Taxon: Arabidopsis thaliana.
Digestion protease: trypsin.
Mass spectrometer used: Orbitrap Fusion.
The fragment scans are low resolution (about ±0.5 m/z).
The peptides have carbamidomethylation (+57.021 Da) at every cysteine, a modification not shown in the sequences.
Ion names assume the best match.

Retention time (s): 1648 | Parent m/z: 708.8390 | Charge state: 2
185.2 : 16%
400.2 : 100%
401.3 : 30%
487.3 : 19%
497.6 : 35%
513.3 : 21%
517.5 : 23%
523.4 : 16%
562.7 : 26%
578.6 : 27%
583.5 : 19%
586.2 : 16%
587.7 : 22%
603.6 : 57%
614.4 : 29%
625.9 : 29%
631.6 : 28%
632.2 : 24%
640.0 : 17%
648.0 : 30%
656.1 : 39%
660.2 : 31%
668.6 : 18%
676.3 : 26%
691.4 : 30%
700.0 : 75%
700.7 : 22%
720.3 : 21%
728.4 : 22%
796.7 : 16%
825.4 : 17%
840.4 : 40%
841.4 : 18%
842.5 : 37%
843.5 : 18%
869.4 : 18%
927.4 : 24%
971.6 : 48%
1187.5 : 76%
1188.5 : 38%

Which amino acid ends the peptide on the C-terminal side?
Arginine, symbol R.

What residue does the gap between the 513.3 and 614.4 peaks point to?
They sit 101.1 apart, and that matches threonine (T) (residue mass 101.0).

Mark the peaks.
400.2 y3 +PQR, 513.3 y4 +L, 614.4 y5 +T, 728.4 y6 +N, 842.5 y7 +N, 971.6 y8 +E, 1187.5 y10 +SE, 825.4 y7-NH3, 700.0 p-H2O++, 401.3 y3 13C, 843.5 y7 13C, 1188.5 y10 13C

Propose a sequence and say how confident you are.
QTSEENNTLPQR
Probability correct: 99%

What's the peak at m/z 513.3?
You are looking at y4 at m/z 513.3, which corresponds to the last 4 residues (LPQR), charge 1+.

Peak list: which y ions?
y3, y4, y5, y6, y7, y8 and y10.

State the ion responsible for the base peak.
The peak at m/z 400.2 is assigned to y3, which represents the last 3 residues (PQR), charge 1+.

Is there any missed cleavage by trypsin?
Count: 0.